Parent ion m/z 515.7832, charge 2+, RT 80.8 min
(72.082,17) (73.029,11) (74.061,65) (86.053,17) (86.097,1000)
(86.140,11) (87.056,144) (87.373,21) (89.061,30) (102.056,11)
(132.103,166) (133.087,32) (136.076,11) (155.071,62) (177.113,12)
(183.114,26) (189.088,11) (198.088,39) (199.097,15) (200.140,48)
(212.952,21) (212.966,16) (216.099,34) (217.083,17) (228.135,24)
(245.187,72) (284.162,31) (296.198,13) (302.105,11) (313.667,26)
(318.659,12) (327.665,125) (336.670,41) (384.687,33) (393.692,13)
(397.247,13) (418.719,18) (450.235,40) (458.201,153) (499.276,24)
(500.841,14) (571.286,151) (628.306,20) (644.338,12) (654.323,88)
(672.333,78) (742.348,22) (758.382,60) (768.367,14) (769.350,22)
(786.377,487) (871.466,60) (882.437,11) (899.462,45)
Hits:
* REGDLTNLL: confident
Modified residues: none | Molecular formula: C43H75N13O16 | Calculated mass: 1029.5455 Da | Matched intensity: 85% | Cleavages seen: 5 of 8 | Source protein: Fanconi anemia group I protein (FANCI, Q9NVI1) | Residues: 25-33 | Protein's organism: Homo sapiens | Observed mass: 1029.552 Da | Order not fixed by the main ion series: R1-D4
Fragment assignments:
- 86.097: immonium L/I
- 786.377: b(7)
- 132.103: y(1)
- 458.201: b(4)
- 571.286: b(5)
- 87.056: immonium N
- 327.665: b(6)-H2O++
- 654.323: b(6)-H2O
- 672.333: b(6)
- 245.187: y(2)
- 74.061: immonium T
- 871.466: a(8)
- 758.382: a(7)
- 200.140: internal NL-CO
- 899.462: b(8)
- 336.670: b(6)++
- 450.235: b(8)++
- 198.088: internal TN-H2O
- 216.099: internal TN
- 384.687: b(7)-H2O++
- 228.135: internal NL
- 769.350: b(7)-NH3
- 768.367: b(7)-H2O
- 393.692: b(7)++
- 644.338: a(6)
- 882.437: b(8)-NH3
- 102.056: immonium E

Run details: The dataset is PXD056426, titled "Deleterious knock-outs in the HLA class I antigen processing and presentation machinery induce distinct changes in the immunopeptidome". The biological material was derived from Homo sapiens. Protease: none. Setup: Q Exactive HF, HCD.